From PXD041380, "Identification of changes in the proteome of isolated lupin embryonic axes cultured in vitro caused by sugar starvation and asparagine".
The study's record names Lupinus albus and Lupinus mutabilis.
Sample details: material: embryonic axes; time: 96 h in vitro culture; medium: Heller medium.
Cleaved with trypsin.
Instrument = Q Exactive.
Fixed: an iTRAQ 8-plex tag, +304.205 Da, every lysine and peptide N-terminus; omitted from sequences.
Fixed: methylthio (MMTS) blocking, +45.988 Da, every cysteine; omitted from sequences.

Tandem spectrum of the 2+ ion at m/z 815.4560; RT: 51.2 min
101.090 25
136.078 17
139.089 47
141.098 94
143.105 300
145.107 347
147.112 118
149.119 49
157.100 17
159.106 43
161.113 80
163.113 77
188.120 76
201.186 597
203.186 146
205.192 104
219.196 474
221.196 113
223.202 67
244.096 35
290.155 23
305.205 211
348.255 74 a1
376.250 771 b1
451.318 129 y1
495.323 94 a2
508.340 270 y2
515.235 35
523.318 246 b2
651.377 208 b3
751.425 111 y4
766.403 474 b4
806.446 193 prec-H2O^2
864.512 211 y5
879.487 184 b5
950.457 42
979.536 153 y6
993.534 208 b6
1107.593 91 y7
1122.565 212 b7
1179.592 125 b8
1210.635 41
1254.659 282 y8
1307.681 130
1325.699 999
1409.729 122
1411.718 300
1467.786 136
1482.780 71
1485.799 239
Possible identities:
  AFQDLNEGK 99%
PTMs: only the fixed ones
Formula: C58[13C]14H116N18[15N]2O22
Theoretical neutral mass: 1628.8983 Da
Error: -0.6 ppm
Matched intensity: 44%
Bond coverage: 8 of 8
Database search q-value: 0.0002
Observed mass: 1628.897 Da
Order not fixed by the main ion series: none